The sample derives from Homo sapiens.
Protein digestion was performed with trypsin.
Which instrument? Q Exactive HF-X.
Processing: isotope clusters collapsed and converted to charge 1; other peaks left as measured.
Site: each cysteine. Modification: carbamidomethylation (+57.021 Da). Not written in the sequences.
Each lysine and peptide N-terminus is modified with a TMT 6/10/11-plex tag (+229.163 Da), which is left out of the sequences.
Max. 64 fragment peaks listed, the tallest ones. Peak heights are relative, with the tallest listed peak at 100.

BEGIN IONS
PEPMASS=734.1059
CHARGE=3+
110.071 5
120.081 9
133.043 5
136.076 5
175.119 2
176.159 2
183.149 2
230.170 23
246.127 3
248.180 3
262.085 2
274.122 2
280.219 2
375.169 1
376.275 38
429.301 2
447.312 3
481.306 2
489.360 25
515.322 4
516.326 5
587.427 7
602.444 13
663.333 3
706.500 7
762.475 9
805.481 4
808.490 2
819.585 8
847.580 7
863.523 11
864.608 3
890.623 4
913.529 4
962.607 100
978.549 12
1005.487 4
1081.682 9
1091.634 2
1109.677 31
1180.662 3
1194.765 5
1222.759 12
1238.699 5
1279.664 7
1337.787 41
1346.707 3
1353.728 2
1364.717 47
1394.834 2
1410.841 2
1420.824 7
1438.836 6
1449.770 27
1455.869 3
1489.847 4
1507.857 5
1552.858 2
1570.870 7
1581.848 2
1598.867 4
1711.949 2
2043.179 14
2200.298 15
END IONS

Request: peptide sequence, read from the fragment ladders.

The precursor is at m/z 734.1059, its charge is 3+, and its neutral mass is 2199.296 Da.

Here is the y series, read from the C-terminus and starting from water plus a proton (19.018):
y1 376.275: +357.257 = K(+229.16)
y2 489.360: +113.085 = L/I
y3 602.444: +113.084 = L/I
y4 762.475: +160.031 = C(+57.02)
y5 863.523: +101.048 = T
y6 978.549: +115.026 = D
y7 1091.634: +113.085 = L/I
y8 1238.699: +147.065 = F
y9 1353.728: +115.029 = D
MH+ - last y ion: 846.58 = a stretch that the mass alone does not identify

b ladder, read from the N-terminal end, beginning with a proton (1.007):
b1 587.427: +586.420 = K(+229.16) with the terminal +229.16
b3 847.580: +260.153 = a gap that fits F + L/I (order open)
b4 962.607: +115.027 = D
b5 1109.677: +147.070 = F
b6 1222.759: +113.082 = L/I
b7 1337.787: +115.028 = D
b8 1438.836: +101.049 = T
b9 1598.867: +160.031 = C(+57.02)
b10 1711.949: +113.082 = L/I
Whole peptide (MH+, less water) minus the last b ion: 470.34 = a gap that fits K(+229.16) + L/I (order open)

What the steps support is K<260.153>DFLDTCLLK; they leave the rest open. I and L are not distinguished.

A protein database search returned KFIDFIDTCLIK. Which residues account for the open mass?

260.153 Da is FI, whose residues add up to 260.152.
The whole peptide comes to 2199.295 Da, against 2199.296 measured.

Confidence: 99%
Assignments:
- imm(F), 120.081
- imm(C(cam)), 133.043
- whole tag, 230.170
- internal-CL-CO, 246.127
- internal-TC, 262.085
- internal-CL, 274.122
- internal-TCL, 375.169
- y1, 376.275
- y2, 489.360
- b1, 587.427
- y3, 602.444
- a2, 706.500
- y4, 762.475
- a3, 819.585
- b3, 847.580
- y5, 863.523
- b4, 962.607
- y6, 978.549
- a5, 1081.682
- y7, 1091.634
- b5, 1109.677
- a6, 1194.765
- b6, 1222.759
- y8, 1238.699
- b7, 1337.787
- y9, 1353.728
- a8, 1410.841
- b8-H2O, 1420.824
- b8, 1438.836
- a9, 1570.870
- b9-NH3, 1581.848
- b9, 1598.867
- b10, 1711.949
- p, 2200.298